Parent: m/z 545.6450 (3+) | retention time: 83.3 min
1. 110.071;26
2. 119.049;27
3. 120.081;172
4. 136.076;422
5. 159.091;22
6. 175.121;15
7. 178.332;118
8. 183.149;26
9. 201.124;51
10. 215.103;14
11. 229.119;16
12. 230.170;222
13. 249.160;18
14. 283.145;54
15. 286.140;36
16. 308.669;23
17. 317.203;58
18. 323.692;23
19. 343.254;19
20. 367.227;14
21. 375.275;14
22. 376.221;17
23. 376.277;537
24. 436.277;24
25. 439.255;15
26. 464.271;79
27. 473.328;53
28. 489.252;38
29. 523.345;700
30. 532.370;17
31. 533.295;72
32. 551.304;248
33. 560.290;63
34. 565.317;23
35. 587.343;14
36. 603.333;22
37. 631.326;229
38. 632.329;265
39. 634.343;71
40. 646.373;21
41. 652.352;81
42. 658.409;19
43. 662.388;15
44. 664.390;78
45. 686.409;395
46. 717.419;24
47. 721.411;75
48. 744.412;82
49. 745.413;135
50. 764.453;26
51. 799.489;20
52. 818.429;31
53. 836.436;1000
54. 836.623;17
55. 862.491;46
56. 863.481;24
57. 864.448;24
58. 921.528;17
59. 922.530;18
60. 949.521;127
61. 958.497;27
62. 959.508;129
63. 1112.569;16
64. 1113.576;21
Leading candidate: (+229.16)-SFSLGDIYFK(+229.16) 99%
Share of listed intensity explained: 70%
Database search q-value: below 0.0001
From protein: Cation-independent mannose-6-phosphate receptor (IGF2R, P11717)
Residues: 2147-2156
Observed mass: 1633.913 Da
Order not shown by the fragments: none
Explained peaks: y_1+ +K(+229.16) = 376.277, y_2+ +F = 523.345, y_3+ +Y = 686.409, y_4+ +I = 799.489, b_1+ +(+229.16)-S = 317.203, b_2+ +F = 464.271, b_3+ +S = 551.304, b_4+ +L = 664.390, b_5+ +G = 721.411, b_6+ +D = 836.436, b_7+ +I = 949.521, b_3-H2O+ = 533.295, b_4-H2O+ = 646.373, b_6-H2O+ = 818.429, a_2+ = 436.277, a_7+ = 921.528, int SL = 201.124, int DI = 229.119, int LGD = 286.140, immonium F = 120.081, immonium Y = 136.076, intact tag = 230.170, a_7+ M+1 = 922.530

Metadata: Derived from Homo sapiens. Experimental condition: material: cultured cells. Proteins were subjected to digestion with trypsin. Fragmentation: HCD; instrument: Orbitrap Fusion Lumos.